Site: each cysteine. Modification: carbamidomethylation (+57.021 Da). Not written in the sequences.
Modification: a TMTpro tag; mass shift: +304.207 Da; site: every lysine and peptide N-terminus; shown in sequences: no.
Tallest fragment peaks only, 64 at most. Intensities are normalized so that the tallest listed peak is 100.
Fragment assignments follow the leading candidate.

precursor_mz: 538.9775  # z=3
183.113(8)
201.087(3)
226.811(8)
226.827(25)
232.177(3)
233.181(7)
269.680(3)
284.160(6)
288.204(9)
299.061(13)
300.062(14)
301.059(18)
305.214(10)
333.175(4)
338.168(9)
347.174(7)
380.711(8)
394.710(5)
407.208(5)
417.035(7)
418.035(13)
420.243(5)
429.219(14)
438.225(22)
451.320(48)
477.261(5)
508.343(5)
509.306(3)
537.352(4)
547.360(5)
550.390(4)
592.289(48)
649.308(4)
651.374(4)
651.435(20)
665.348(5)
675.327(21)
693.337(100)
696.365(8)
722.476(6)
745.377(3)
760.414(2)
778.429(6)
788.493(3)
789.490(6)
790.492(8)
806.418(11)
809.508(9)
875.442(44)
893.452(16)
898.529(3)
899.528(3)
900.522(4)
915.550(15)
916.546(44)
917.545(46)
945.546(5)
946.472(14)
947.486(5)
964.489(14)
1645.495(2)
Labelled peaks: 693.337: b4, 451.320: y1, 592.289: b3, 875.442: b6-H2O, 675.327: b4-H2O, 651.435: y3, 893.452: b6, 964.489: b7, 946.472: b7-H2O, 806.418: b5, 305.214: tag ion, 809.508: y5, 778.429: a5, 722.476: y4, 420.243: b1, 477.261: b2, 269.680: y2++
Peptide: S(fo)GDTLSAISK
Conf.: probable, 90%
Not ruled out: none in contention
Modifications: formylation on S1 | Molecular formula: C57[13C]14H121N13[15N]4O24 | Calculated monoisotopic mass: 1613.9121 Da | Explained intensity: 49% | Cleavages seen: 9 of 9 | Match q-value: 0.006 | Order not shown by the fragments: none

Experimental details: enzyme=trypsin. The data come from Orbitrap Fusion Lumos.